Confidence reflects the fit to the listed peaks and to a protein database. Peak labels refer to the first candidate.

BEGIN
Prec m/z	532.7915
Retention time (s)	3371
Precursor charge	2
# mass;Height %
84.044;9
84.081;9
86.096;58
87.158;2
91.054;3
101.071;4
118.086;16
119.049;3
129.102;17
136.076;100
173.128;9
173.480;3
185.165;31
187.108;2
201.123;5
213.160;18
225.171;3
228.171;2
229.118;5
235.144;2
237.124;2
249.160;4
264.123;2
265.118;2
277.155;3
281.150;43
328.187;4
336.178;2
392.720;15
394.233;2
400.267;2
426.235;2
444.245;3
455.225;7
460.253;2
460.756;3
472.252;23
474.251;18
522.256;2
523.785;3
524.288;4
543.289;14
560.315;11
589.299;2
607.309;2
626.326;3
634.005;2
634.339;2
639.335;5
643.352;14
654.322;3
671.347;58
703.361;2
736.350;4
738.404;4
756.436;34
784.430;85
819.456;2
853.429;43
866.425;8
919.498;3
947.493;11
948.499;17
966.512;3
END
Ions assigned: 118.086 [y1], 281.150 [y2], 394.233 [y3], 472.252 [b4], 543.289 [b5], 671.347 [b6], 336.178 [b6++], 784.430 [b7], 392.720 [b7++], 947.493 [b8], 474.251 [b8++], 455.225 [b4-NH3], 654.322 [b6-NH3], 643.352 [a6], 756.436 [a7], 919.498 [a8], 523.785 [precursor-H2O++], 173.128 [int LS-CO], 201.123 [int LS], 249.160 [int IY-CO], 277.155 [int IY], 84.044 [imm. Q-NH3], 86.096 [imm. L/I], 101.071 [imm. Q], 136.076 [imm. Y]
Best match: RLSDAQIYV (confidence 0.99)
Chemical formula: C47H77N13O15
Bonds covered: 5 of 8
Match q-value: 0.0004
Taxon: Homo sapiens
Neutral mass: 1063.568 Da

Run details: The sample originates from Homo sapiens. Sample conditions: run type: fraction series; strain: SK-N-MC expressing HLA-A*02:01; material: cells; health: Ewing sarcoma; treatment: interferon gamma; dose: 100 IU/mL; time: 24 h; extract: HLA class I peptides (bb7.2 immunoprecipitation); fraction: 8. Protease treatment was omitted before the peptides were measured. MS instrument: Orbitrap Fusion | fragmentation: HCD.